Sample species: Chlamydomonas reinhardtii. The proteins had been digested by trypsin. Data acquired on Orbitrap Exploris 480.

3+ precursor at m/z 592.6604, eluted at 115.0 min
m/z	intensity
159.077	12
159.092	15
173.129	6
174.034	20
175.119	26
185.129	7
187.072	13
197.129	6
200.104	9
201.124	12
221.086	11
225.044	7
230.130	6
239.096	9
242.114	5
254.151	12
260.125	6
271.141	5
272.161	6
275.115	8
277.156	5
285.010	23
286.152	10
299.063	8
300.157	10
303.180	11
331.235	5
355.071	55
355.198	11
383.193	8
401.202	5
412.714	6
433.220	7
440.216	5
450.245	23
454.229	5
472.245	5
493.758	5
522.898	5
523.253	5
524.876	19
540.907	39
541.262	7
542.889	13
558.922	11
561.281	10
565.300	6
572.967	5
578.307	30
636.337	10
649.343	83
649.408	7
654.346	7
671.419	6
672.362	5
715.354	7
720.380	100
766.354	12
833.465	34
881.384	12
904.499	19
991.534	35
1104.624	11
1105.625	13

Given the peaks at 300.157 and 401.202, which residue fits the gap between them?
It works out to 101.045, which fits threonine (T) (residue mass 101.048).

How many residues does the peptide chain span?
Residue count: 17.

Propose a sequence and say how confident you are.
{"ADLTASLLSALAAQFQR": "high"}

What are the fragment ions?
159.077 → a2
173.129 → int. SL-CO
175.119 → y1
185.129 → int. AL
187.072 → b2
200.104 → int. AQ
201.124 → int. SL
242.114 → int. TAS-H2O
260.125 → int. TAS
271.141 → int. AAQ
272.161 → a3
286.152 → y2-NH3
300.157 → b3
303.180 → y2
383.193 → b4-H2O
401.202 → b4
433.220 → y3-NH3
450.245 → y3
454.229 → b5-H2O
472.245 → b5
541.262 → b6-H2O
561.281 → y4-NH3
578.307 → y4
649.343 → y5
654.346 → b7-H2O
672.362 → b7
720.380 → y6
833.465 → y7
904.499 → y8
991.534 → y9
1104.624 → y10
1105.625 → y10 M+1

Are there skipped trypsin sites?
None.

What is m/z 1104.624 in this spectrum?
The peak at m/z 1104.624 is the ion y10, which here means the last 10 residues (LSALAAQFQR), charge 1+.

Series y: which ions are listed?
y1, y2, y3, y4, y5, y6, y7, y8, y9 and y10.

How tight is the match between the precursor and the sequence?
From the calculated m/z, 592.6599, an error of +0.9 ppm follows.